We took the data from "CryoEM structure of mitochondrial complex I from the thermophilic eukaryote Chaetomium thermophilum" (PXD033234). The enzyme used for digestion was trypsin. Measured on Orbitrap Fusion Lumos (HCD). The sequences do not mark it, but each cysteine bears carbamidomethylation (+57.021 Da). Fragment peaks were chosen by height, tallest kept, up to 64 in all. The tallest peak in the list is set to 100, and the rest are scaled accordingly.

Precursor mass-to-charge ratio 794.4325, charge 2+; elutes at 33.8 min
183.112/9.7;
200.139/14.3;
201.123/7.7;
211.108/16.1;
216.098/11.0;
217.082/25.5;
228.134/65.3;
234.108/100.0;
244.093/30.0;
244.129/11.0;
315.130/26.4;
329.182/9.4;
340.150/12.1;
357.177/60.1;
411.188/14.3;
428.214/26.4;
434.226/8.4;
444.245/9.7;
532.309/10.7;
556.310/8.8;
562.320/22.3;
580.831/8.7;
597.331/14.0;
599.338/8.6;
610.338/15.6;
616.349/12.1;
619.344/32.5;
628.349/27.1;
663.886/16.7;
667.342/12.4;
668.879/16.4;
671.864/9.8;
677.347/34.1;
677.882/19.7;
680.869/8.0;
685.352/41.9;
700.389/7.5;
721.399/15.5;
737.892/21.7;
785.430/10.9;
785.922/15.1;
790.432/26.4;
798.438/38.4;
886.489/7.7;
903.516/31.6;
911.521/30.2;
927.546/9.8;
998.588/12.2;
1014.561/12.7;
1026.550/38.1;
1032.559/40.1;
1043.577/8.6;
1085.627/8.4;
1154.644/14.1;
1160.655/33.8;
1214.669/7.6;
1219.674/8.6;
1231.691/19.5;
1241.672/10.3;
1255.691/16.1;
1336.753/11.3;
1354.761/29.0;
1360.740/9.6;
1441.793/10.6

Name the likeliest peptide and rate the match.
INEAKELLDKTVSQ (confidence 0.99)

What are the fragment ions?
y2: 234.108
b2: 228.134
b3: 357.177
b6: 685.352
y9: 1032.559
b7: 798.438
b9: 1026.550
y6: 677.347
y10: 1160.655
b11-H2O 2+: 619.344
y8: 903.516
b8: 911.521
internal-NE: 244.093
b12: 1354.761
b11 2+: 628.349
y7: 790.432
internal-NEA: 315.130
b4: 428.214
y2-NH3: 217.082
y5: 562.320
y13 2+: 737.892
b12 2+: 677.882
y11: 1231.691
b12-H2O 2+: 668.879
b11: 1255.691
b2-NH3: 211.108
b13 2+: 721.399
precursor-NH3 2+: 785.922
b4-NH3: 411.188
a2: 200.139
b10: 1154.644
b6-H2O: 667.342
b3-NH3: 340.150
y11 2+: 616.349
b12-H2O: 1336.753
y2-H2O: 216.098
internal-DK: 244.129
precursor-H2O 2+: 785.430
b13: 1441.793
y12-H2O 2+: 671.864
internal-TV-H2O: 183.112
internal-DKTV: 444.245
y12: 1360.740
a3: 329.182
b5: 556.310
y10 2+: 580.831
y4: 434.226
y12 2+: 680.869
y8-NH3: 886.489
internal-TV: 201.123
y11-NH3: 1214.669

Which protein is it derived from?
Mitochondrial import inner membrane translocase subunit TIM14 (CTHT_0025290, G0S5X7, Chaetomium thermophilum), residues 94 to 107.